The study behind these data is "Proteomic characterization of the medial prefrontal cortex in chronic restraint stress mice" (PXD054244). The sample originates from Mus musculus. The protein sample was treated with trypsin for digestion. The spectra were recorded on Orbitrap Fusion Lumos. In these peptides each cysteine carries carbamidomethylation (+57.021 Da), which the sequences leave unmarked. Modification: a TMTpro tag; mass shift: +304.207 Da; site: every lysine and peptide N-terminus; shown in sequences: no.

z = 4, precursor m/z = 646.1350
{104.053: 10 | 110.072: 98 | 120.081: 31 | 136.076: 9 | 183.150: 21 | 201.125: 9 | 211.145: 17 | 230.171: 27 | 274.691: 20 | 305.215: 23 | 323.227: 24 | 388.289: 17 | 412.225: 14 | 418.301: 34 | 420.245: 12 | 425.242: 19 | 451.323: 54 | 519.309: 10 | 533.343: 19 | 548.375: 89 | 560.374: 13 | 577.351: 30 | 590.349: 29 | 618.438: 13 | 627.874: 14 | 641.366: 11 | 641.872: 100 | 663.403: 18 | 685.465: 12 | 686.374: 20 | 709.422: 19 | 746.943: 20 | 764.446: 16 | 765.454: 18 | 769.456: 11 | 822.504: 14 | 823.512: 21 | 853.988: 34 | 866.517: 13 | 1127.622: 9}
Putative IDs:
1) DVAMKEPLVDIVDPK: high
PTMs: only the fixed ones
Calculated mass: 2580.5018 Da
Precursor mass error: +3.5 ppm
Protein: Protein arginine N-methyltransferase 8 (Prmt8, Q6PAK3)
Order taken from the database: M4-K5, P7-L8, V9-D10, I11-V12
What each peak is: 104.053 [imm M] | 183.150 [internal PL-CO] | 211.145 [internal PL] | 274.691 [y2++] | 305.215 [intact tag] | 420.245 [b1] | 425.242 [internal PLVD] | 451.323 [y1] | 519.309 [b2] | 548.375 [y2] | 577.351 [b5++] | 590.349 [b3] | 641.872 [b6++] | 663.403 [y3] | 746.943 [b8++] | 853.988 [b10++]